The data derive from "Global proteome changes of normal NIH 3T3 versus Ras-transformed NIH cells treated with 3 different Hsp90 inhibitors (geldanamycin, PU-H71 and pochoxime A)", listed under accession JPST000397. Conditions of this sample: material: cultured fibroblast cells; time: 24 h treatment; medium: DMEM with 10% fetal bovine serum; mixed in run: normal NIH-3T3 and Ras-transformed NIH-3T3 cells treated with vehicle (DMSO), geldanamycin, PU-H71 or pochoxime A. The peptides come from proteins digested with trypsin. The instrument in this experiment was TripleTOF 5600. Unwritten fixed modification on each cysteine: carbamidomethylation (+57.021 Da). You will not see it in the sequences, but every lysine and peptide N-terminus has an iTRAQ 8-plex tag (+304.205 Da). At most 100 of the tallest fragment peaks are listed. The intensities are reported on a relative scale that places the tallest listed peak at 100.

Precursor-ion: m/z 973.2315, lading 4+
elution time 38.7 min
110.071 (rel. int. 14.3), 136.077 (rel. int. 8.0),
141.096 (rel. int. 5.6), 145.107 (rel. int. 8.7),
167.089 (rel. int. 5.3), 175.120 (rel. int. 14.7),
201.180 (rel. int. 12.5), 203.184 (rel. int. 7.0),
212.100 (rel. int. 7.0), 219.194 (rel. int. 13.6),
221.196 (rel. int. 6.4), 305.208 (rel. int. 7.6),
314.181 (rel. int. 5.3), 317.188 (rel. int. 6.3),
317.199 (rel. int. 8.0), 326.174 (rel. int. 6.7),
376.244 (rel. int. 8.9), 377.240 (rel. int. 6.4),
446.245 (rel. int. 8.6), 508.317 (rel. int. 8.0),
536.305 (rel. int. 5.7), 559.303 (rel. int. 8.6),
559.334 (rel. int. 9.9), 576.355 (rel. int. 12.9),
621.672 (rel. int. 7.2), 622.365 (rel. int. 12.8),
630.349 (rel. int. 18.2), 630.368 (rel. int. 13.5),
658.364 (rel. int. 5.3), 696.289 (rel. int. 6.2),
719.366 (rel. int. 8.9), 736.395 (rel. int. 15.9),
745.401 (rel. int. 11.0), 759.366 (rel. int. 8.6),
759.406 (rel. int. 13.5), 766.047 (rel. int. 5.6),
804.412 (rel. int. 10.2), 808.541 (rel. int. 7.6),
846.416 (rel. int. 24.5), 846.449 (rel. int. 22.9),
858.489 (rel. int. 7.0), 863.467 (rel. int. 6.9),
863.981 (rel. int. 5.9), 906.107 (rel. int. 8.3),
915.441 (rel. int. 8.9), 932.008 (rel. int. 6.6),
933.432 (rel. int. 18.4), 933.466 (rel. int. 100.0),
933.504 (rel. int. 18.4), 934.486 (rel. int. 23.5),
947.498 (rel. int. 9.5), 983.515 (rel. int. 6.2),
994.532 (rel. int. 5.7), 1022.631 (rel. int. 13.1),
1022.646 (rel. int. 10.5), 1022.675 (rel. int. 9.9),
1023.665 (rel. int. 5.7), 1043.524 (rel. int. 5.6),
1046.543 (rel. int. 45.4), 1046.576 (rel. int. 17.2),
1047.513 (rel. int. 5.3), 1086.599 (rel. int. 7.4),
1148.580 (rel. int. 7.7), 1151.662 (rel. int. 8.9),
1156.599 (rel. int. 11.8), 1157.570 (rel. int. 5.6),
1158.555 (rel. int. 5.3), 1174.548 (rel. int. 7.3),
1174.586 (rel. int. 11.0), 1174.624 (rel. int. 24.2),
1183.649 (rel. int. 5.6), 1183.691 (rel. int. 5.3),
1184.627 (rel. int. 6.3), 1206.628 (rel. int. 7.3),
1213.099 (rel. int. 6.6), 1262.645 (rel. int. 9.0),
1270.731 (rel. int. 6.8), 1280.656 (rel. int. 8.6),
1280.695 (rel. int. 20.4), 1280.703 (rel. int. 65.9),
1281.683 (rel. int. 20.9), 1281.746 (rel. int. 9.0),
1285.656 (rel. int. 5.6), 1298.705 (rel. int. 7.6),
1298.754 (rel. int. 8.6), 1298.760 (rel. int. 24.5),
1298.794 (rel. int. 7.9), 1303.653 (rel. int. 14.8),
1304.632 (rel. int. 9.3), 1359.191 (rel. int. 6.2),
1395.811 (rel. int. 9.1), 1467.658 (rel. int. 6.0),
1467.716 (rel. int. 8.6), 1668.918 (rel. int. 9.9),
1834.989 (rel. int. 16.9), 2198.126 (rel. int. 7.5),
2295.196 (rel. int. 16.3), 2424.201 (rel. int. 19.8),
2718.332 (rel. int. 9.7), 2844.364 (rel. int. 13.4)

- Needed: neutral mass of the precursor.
  Multiplying (m/z − 1.00728) by 4 gives a neutral mass of 3888.897 Da.

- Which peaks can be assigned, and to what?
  {"175.12": "y1", "317.19": "y3", "630.35": "y6", "759.41": "y7", "846.42": "y8", "933.47": "y9", "1046.54": "y10", "1174.62": "y11", "1303.65": "y12", "376.24": "b1", "808.54": "b2", "1022.65": "b4", "576.36": "b5^2+", "1298.75": "b6", "1395.81": "b7", "1668.92": "b9", "863.47": "b10^2+", "932.01": "b11^2+", "621.67": "b11^3+", "2295.20": "b15", "2424.20": "b16", "906.11": "b18^3+", "2844.36": "b19", "915.44": "y9-H2O", "1156.60": "y11-H2O", "1157.57": "y11-NH3", "1285.66": "y12-H2O", "1281.75": "b6-NH3", "696.29": "internal PLCGHM", "110.07": "imm(H)", "136.08": "imm(Y)"}

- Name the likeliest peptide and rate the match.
  AKVDEFPLCGHMVSDEYEQLSSEALEAAR
ID confidence: secure
Other candidates: n/a

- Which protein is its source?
  Large ribosomal subunit protein uL16-like (Rpl10l, P86048), residues 41 to 69 (not unique: other genes encoding it, 3).

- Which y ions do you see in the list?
  y1, y3, y6, y7, y8, y9, y10, y11 and y12.

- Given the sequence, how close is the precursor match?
  Error in ppm: -4.0 (calculated m/z 973.2354).